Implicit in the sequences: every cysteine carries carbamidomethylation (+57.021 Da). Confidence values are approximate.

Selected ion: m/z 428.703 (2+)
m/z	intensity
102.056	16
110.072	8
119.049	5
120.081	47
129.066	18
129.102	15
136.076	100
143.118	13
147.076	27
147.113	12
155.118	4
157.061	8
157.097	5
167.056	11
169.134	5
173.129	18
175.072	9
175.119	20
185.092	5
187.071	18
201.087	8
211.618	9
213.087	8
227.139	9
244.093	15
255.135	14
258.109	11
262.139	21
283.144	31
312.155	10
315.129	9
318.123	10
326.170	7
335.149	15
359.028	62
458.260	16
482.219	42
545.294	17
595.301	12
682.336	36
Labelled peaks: y1 (175.119); y2 (335.149); y3 (482.219); y4 (595.301); y5 (682.336); b2 (175.072); y2-NH3 (318.123); b2-H2O (157.061); b3-H2O (244.093); a2 (147.076); imm. F (120.081)
Peptide candidates:
* SSSLFCR [near certain, 99%]
Molecular formula: C35H57N11O12S; Bonds covered: 5 of 6; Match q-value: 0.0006; Source protein: Laminin subunit alpha-5 (LAMA5, O15230); Protein positions: 1415-1421; Termini: one end was not made by the enzyme; Order not shown by the fragments: none

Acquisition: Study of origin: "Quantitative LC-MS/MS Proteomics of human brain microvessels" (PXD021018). The sample derives from Homo sapiens. Experimental condition: material: brain microvessels; extract: tryptic peptides (FASP). The protease here was trypsin. Instrument used: Q Exactive HF. Fragmentation used: HCD.